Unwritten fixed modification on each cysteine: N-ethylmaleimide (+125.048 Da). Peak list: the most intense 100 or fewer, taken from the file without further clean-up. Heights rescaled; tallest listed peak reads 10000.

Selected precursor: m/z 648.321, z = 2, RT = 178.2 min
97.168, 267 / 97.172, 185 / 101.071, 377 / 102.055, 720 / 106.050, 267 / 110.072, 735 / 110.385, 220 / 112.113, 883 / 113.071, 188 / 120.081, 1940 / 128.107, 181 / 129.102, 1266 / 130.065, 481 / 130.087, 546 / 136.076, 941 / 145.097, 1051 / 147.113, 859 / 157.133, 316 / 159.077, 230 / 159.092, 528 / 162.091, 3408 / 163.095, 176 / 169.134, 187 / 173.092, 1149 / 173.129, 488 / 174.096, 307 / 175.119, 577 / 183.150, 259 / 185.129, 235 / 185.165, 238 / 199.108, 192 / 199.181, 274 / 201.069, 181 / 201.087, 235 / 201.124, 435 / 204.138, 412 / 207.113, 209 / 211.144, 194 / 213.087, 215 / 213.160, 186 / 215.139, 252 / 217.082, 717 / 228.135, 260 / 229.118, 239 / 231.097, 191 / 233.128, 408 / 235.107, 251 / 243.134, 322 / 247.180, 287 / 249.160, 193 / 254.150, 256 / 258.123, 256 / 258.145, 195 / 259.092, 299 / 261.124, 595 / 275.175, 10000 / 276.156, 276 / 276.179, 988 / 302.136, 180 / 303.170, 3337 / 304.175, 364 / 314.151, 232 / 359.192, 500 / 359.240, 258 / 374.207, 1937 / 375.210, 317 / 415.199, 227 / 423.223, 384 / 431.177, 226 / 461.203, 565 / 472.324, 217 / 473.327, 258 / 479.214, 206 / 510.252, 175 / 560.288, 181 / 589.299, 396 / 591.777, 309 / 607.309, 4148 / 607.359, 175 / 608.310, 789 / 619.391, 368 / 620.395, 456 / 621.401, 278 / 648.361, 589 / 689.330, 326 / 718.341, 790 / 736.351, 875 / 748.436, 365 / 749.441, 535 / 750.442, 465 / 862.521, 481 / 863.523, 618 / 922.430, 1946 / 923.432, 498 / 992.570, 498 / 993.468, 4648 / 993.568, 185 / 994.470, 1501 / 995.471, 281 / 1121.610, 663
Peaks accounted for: imm. E (102.055), a1 (112.113), imm. F (120.081), y1-H2O (129.102), y1-NH3 (130.087), imm. Y (136.076), y1 (147.113), imm. W (159.092), int YA-CO (207.113), int YA (235.107), int AW (258.123), y2-H2O (258.145), a2 (275.175), y2 (276.156), a2 M+1 (276.179), b2 (303.170), b2 M+1 (304.175), b3 (374.207), b3 M+1 (375.210), y3 (423.223), int EPSF (461.203), y4 (510.252), b4 (560.288), y5-H2O (589.299), y5 (607.309), y5 M+1 (608.310), b5 (689.330), y6-H2O (718.341), y6 (736.351), y7 (922.430), y7 M+1 (923.432), y8 (993.468), y8 M+1 (994.470), y8 M+2 (995.471)
Top hit: [Delta:H(2)C(2)]-LYAWEPSFEK
Confidence in the match: medium, 75%

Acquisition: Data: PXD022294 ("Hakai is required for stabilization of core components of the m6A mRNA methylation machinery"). Sampled organism(s): Drosophila melanogaster. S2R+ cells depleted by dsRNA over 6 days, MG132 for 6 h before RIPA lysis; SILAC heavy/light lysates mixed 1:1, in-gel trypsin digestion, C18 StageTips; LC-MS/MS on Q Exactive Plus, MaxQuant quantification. Sample details: strain: S2R+; material: cells; genotype: control knockdown (lacZ dsRNA). Digest: trypsin. Mass spectrometer: Q Exactive Plus. Fragmentation method: HCD.